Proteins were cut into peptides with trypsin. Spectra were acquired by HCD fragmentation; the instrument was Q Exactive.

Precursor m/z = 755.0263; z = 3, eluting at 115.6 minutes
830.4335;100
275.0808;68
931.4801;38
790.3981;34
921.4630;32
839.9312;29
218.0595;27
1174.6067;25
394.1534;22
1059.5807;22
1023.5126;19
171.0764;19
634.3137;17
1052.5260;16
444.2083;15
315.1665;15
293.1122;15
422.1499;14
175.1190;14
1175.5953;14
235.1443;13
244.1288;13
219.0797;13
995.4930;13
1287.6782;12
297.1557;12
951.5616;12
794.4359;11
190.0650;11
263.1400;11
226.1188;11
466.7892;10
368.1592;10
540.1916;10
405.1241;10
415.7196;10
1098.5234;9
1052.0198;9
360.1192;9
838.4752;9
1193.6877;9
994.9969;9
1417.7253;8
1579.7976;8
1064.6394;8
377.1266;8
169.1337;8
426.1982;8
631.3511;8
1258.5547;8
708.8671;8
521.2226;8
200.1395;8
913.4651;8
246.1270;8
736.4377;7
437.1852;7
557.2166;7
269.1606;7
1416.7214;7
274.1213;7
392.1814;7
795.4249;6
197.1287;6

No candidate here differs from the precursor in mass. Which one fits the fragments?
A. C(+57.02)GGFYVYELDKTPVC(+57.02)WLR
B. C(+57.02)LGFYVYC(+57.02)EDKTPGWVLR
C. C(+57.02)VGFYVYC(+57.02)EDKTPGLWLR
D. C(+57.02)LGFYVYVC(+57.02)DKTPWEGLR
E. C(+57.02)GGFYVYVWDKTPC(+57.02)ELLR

Answer: A, C(+57.02)GGFYVYELDKTPVC(+57.02)WLR.

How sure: secure
Identified fragments: 169.13 = int PV-CO; 175.12 = y1; 190.07 = a2; 197.13 = int PV; 218.06 = b2; 235.14 = int YV-CO; 244.13 = int DK; 263.14 = int YV; 275.08 = b3; 293.11 = int YE; 368.16 = int GFY; 392.18 = int VYE; 394.15 = a4; 415.72 = y6²⁺; 422.15 = b4; 521.22 = int YELD; 634.31 = y4; 708.87 = y11²⁺; 790.40 = y12²⁺; 830.43 = y6; 839.93 = y13²⁺; 913.47 = y7-H2O; 921.46 = y14²⁺; 931.48 = y7; 995.00 = y15²⁺; 995.49 = y15²⁺ M+1; 1023.51 = y16²⁺; 1052.02 = y17²⁺; 1052.53 = y17²⁺ M+1; 1059.58 = y8; 1174.61 = y9; 1287.68 = y10; 1416.72 = y11; 1417.73 = y11 M+1; 1579.80 = y12